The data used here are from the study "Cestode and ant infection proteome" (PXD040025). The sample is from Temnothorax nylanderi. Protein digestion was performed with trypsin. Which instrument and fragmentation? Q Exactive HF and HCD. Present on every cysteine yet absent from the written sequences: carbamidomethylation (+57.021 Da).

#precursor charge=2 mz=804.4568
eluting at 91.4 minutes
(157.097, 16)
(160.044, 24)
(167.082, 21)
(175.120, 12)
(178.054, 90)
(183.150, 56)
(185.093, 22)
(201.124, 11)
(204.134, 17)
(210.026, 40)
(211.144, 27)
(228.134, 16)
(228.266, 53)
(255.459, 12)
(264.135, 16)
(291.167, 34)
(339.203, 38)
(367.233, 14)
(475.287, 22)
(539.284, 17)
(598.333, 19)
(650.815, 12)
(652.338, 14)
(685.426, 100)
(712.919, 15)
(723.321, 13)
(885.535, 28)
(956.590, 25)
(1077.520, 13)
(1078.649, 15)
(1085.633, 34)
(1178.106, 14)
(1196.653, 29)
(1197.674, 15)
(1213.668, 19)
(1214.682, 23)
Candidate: PSPIQEASIPIALSGK 0.99
Mods: none
Molecular formula: C72H122N18O23
Error: +3.7 ppm
Backbone bonds with an ion: 9 of 15
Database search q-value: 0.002
Precursor neutral mass: 1606.899 Da
Stretches of unproven order: P1-S2, P3-I4, S8-I9, P10-I11, A12-L13, G15-K16
Identified fragments:
* 685.426 = y7
* 183.150 = internal-PI-CO
* 339.203 = internal-PIQ
* 291.167 = y3
* 1085.633 = y11
* 1196.653 = y12-NH3
* 885.535 = y9
* 211.144 = internal-PI
* 956.590 = y10
* 1214.682 = y12 iso1
* 185.093 = b2
* 475.287 = y5
* 167.082 = b2-H2O
* 598.333 = y12-H2O 2+
* 1213.668 = y12
* 204.134 = y2
* 539.284 = internal-PIQEA
* 157.097 = a2
* 264.135 = b3-H2O
* 652.338 = b6
* 201.124 = internal-SI